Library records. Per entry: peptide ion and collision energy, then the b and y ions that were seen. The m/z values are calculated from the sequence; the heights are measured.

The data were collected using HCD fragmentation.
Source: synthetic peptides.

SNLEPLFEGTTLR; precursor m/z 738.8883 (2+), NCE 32
175.119; 223 [y1+]
202.082; 885 [b2+]
288.203; 24 [y2+]
315.166; 437 [b3+]
444.209; 80 [b4+]
517.287; 136 [y9++]
541.262; 17 [b5+]
547.320; 153 [y5+]
676.362; 108 [y6+]
823.431; 185 [y7+]
936.515; 68 [y8+]
1033.568; 999 [y9+]
1162.610; 140 [y10+]
1275.694; 37 [y11+]

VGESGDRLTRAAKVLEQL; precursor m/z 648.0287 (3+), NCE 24
132.102; 225 [y1+]
157.097; 94 [b2+]
260.160; 333 [y2+]
286.140; 56 [b3+]
373.172; 68 [b4+]
389.203; 64 [y3+]
502.287; 22 [y4+]
536.281; 71 [b10++]
545.220; 134 [b6+]
607.318; 85 [b12++]
671.365; 119 [b13++]
699.433; 279 [y12++]
720.900; 244 [b14++]
777.442; 455 [b15++]
785.457; 35 [y14++]
800.488; 122 [y7+]
828.973; 58 [y15++]
841.963; 999 [b16++]
893.495; 47 [y16++]
905.992; 146 [b17++]
922.005; 58 [y17++]

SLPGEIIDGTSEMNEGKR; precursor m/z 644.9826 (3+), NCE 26
175.119; 33 [y1+]
201.123; 231 [b2+]
475.722; 33 [y8++]
489.278; 23 [y4+]
554.756; 76 [y10++]
603.321; 73 [y5+]
612.270; 84 [y11++]
668.812; 179 [y12++]
725.354; 142 [y13++]
734.361; 34 [y6+]
789.875; 465 [y14++]
818.386; 296 [y15++]
866.912; 999 [y16++]
950.436; 29 [y8+]
1108.505; 62 [y10+]
1223.532; 32 [y11+]

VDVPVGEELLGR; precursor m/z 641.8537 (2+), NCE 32
175.119; 37 [y1+]
215.103; 266 [b2+]
232.140; 42 [y2+]
314.171; 76 [b3+]
345.224; 46 [y3+]
411.224; 32 [b4+]
458.309; 64 [y4+]
485.272; 723 [y9++]
534.806; 75 [y10++]
587.351; 63 [y5+]
716.394; 46 [y6+]
773.415; 708 [y7+]
872.484; 303 [y8+]
969.536; 999 [y9+]
1183.632; 37 [y11+]

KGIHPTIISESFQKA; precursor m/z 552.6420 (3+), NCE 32
218.150; 445 [y2+]
290.658; 25 [y5++]
299.208; 35 [b3+]
317.687; 397 [b6++]
346.208; 137 [y3+]
374.229; 286 [b7++]
430.771; 177 [b8++]
436.267; 715 [b4+]
455.237; 42 [y8++]
474.287; 83 [b9++]
493.277; 139 [y4+]
538.809; 66 [b10++]
580.309; 399 [y5+]
582.325; 148 [b11++]
610.830; 109 [y11++]
634.367; 280 [b6+]
655.859; 36 [b12++]
679.359; 32 [y12++]
709.352; 273 [y6+]
719.888; 30 [b13++]
747.451; 827 [b7+]
764.412; 83 [y14++]
796.384; 999 [y7+]
860.535; 177 [b8+]
909.468; 394 [y8+]
947.567; 52 [b9+]
1022.552; 172 [y9+]
1076.610; 45 [b10+]
1123.599; 68 [y10+]
1163.642; 58 [b11+]
1220.652; 34 [y11+]
1310.710; 28 [b12+]

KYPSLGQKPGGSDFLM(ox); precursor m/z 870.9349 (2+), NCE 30
166.053; 849 [y1+]
279.137; 542 [y2+]
292.166; 561 [b2+]
389.218; 34 [b3+]
426.206; 143 [y3+]
476.250; 42 [b4+]
500.285; 23 [b9++]
541.233; 18 [y4+]
589.334; 129 [b5+]
600.822; 24 [b12++]
633.313; 22 [y12++]
658.336; 127 [b13++]
725.356; 999 [y14++]
731.870; 159 [b14++]
742.308; 29 [y7+]
774.414; 524 [b7+]
788.412; 348 [b15++]
806.887; 214 [y15++]
839.360; 867 [y8+]
902.509; 397 [b8+]
967.455; 165 [y9+]
999.562; 20 [b9+]
1056.584; 28 [b10+]
1095.514; 26 [y10+]
1152.535; 270 [y11+]
1265.620; 70 [y12+]
1315.664; 62 [b13+]
1352.651; 68 [y13+]
1449.704; 185 [y14+]
1462.733; 21 [b14+]

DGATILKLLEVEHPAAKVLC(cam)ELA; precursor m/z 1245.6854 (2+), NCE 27
458.225; 234 [b5+]
571.309; 132 [b6+]
812.488; 300 [b8+]
832.460; 140 [y7+]
894.007; 276 [b17++]
925.572; 256 [b9+]
943.541; 195 [b18++]
1000.083; 353 [b19++]
1054.614; 239 [b10+]
1071.587; 608 [y10+]
1080.098; 280 [b20++]
1124.143; 151 [y20++]
1153.683; 169 [b11+]
1188.172; 366 [y22++]
1201.162; 999 [b22++]
1208.646; 272 [y11+]
1419.784; 175 [b13+]

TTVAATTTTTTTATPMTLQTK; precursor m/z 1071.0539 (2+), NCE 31
147.113; 20 [y1+]
203.103; 105 [b2+]
248.160; 103 [y2+]
302.171; 137 [b3+]
373.208; 185 [b4+]
376.219; 148 [y3+]
444.245; 115 [b5+]
489.303; 148 [y4+]
545.293; 72 [b6+]
590.351; 177 [y5+]
646.341; 29 [b7+]
721.391; 23 [y6+]
747.388; 32 [b8+]
818.444; 999 [y7+]
848.436; 15 [b9+]
849.435; 8 [y16++]
919.492; 380 [y8+]
990.529; 251 [y9+]
1091.577; 274 [y10+]
1192.624; 275 [y11+]
1293.672; 262 [y12+]
1323.664; 8 [b14+]
1394.720; 246 [y13+]
1495.767; 215 [y14+]
1596.815; 176 [y15+]
1697.863; 124 [y16+]
1768.900; 52 [y17+]
1839.937; 12 [y18+]